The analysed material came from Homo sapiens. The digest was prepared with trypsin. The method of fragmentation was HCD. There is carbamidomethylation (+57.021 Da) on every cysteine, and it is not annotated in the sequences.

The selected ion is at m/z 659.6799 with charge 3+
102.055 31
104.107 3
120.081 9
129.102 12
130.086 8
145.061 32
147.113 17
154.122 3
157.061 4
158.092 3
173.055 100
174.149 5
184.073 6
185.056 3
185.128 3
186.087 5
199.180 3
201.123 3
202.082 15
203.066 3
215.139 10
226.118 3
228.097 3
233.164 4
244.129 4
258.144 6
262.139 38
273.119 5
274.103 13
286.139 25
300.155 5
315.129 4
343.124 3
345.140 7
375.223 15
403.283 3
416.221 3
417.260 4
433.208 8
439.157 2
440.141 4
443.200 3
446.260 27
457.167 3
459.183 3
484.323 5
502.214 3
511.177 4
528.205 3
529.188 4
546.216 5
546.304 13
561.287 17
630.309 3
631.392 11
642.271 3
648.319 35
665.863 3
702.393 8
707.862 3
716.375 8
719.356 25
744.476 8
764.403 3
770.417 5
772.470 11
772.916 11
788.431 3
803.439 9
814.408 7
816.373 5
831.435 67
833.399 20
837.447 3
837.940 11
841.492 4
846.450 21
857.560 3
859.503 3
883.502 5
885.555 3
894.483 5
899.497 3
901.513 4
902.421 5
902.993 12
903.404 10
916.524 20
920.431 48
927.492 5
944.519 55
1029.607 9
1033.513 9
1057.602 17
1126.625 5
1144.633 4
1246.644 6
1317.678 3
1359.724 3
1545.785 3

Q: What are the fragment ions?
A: 147.113 = y1+ +K | 262.139 = y2+ +D | 375.223 = y3+ +L | 446.260 = y4+ +A | 561.287 = y5+ +D | 648.319 = y6+ +S | 719.356 = y7+ +A | 833.399 = y8+ +N | 920.431 = y9+ +S | 1033.513 = y10+ +I | 716.375 = y13++ +REL | 772.916 = y14++ +L | 846.450 = y15++ +F | 902.993 = y16++ +I | 173.055 = b1+ +[Carbamyl]-E | 286.139 = b2+ +I | 433.208 = b3+ +F | 702.393 = b5+ +LR | 831.435 = b6+ +E | 416.221 = b6++ | 944.519 = b7+ +L | 1057.602 = b8+ +I | 1144.633 = b9+ +S | 129.102 = y1-H2O+ | 130.086 = y1-NH3+ | 244.129 = y2-H2O+ | 630.309 = y6-H2O+ | 816.373 = y8-NH3+ | 902.421 = y9-H2O+ | 903.404 = y9-NH3+ | 707.862 = y13-NH3++ | 764.403 = y14-NH3++ | 837.447 = y15-H2O++ | 837.940 = y15-NH3++ | 894.483 = y16-NH3++ | 814.408 = b6-NH3+ | 927.492 = b7-NH3+ | 1126.625 = b9-H2O+ | 145.061 = a1+ | 258.144 = a2+ | 803.439 = a6+ | 916.524 = a7+ | 1029.607 = a8+ | 158.092 = internal NA-CO | 184.073 = internal SN-H2O | 185.056 = internal SD-H2O | 185.128 = internal AL | 186.087 = internal NA | 201.123 = internal IS | 202.082 = internal SN | 203.066 = internal SD | 273.119 = internal SNA | 274.103 = internal ASD | 300.155 = internal DAL | 345.140 = internal ASDA | 417.260 = internal FLR | 546.304 = internal FLRE | 102.055 = imm E | 120.081 = imm F

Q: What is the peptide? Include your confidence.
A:
1. [Carbamyl]-EIFLRELISNASDALDK | 99%

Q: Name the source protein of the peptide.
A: Endoplasmin (HSP90B1, P14625), residues 98 to 114; the same sequence is also encoded elsewhere (other genes: 1).